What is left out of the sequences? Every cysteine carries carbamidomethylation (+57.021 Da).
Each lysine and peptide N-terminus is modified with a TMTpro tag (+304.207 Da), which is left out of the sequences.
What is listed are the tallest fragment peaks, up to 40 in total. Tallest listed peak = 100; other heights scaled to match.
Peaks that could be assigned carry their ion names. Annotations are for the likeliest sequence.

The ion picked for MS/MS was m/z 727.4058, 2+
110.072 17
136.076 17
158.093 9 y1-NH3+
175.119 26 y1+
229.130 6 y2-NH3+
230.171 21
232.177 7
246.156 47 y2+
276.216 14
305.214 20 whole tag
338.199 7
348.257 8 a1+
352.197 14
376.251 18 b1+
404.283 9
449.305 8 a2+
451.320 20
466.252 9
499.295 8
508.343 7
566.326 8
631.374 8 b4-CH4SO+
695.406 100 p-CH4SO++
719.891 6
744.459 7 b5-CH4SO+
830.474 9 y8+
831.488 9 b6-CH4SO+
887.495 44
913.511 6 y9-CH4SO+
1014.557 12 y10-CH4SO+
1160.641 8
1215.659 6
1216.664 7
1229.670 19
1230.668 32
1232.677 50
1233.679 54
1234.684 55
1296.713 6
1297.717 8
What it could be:
- ATM(+15.99)ALSLAEAR | highly likely, 90%
Elemental formula: C55[13C]7H109N15[15N]2O20S
Matched intensity: 39%
Backbone bonds with an ion: 4 of 10
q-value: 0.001
Precursor neutral mass: 1452.797 Da
Residues whose order the peaks leave open: T2-M3, A4-E9

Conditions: The biological material was derived from Arabidopsis thaliana. Nine-day-old seedlings were lysed in SDT buffer, digested with trypsin by FASP, and 100 µg peptides per sample were TMT-labelled. The pooled peptides were fractionated and analysed by LC-MS/MS on a Q Exactive HF. The sample: material: seedlings; medium: MS solid medium. The digesting enzyme was trypsin. The instrument was Q Exactive HF, and the fragmentation method was HCD.